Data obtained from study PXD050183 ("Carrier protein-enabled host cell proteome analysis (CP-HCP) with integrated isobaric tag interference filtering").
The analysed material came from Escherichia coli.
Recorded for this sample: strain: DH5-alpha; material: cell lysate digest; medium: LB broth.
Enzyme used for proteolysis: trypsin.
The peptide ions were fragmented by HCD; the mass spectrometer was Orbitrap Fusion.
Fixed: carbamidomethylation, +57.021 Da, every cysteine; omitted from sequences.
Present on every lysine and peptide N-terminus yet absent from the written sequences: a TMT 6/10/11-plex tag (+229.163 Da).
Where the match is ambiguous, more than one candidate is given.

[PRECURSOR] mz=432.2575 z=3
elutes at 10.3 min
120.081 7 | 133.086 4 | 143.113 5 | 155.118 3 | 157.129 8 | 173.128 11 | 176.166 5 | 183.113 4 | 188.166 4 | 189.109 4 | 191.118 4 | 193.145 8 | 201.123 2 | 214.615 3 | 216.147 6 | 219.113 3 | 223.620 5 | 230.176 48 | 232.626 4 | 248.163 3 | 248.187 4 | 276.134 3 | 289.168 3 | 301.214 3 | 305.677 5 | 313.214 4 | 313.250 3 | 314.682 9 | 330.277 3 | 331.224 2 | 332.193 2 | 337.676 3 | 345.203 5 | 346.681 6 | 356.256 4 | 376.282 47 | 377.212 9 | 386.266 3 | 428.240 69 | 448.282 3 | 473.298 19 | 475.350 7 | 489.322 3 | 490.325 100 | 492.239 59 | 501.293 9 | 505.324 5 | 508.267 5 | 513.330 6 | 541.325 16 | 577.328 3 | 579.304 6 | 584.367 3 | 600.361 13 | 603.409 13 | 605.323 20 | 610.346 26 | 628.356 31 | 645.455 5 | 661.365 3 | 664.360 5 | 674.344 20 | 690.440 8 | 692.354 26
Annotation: 376.282 is y1 +K, 490.325 is y2 +N, 603.409 is y3 +I, 690.440 is y4 +S, 377.212 is b1 +M[Oxidation], 492.239 is b2 +D, 605.323 is b3 +L, 692.354 is b4 +S, 473.298 is y2-NH3, 428.240 is b2-CH4SO, 541.325 is b3-CH4SO, 628.356 is b4-CH4SO, 674.344 is b4-H2O, 577.328 is a3, 664.360 is a4
Possible sequences:
1. M[Oxidation]DLSINK [99%]
Mods: oxidation on M1 | Bond coverage: 6 of 6 | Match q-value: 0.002 | Observed mass: 1293.751 Da